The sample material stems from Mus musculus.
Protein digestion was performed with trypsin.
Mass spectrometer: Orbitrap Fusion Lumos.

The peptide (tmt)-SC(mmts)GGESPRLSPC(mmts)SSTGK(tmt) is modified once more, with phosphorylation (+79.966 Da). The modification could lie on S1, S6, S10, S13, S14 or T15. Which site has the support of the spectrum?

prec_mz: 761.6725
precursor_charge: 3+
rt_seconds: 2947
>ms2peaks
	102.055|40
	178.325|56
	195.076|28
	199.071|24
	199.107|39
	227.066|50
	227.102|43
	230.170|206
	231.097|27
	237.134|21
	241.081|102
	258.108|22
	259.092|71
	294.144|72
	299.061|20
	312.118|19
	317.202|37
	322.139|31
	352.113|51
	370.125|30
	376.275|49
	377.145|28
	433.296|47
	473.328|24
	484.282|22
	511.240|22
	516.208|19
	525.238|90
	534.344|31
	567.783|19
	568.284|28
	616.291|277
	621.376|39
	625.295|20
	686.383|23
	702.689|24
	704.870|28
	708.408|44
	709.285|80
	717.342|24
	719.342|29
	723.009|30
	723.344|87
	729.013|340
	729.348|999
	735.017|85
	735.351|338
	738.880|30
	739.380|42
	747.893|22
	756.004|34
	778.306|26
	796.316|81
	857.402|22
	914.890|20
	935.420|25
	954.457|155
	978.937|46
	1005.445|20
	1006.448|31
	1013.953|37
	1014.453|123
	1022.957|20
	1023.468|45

Modified at S10: (tmt)-SC(mmts)GGESPRLS(ph)PC(mmts)SSTGK(tmt). It is S10, and not S13, that fits y5 at 708.408, y6 at 857.402 and y7 at 954.457. Looking at b8^2 at 525.238 and b6 at 796.316, the match is with S10, not with S6. When tested against y4 at 621.376, y5 at 708.408 and y7 at 954.457, the placement at S10 holds and the placement at S14 does not.

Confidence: very high, 99%
Fragment assignments:
mz,ion
729.01,precursor-H3PO4^3
735.35,y11-H2O^2
616.29,b10-H3PO4^2
230.17,tag ion
954.46,y7
525.24,b8^2
796.32,b6
709.29,b5
376.28,y1
433.30,y2
708.41,y5
739.38,y12-H3PO4^2 M+1
102.06,immonium E
621.38,y4
317.20,b1
756.00,precursor-NH3^3
534.34,y3
738.88,y12-H3PO4^2
778.31,b6-H2O
857.40,y6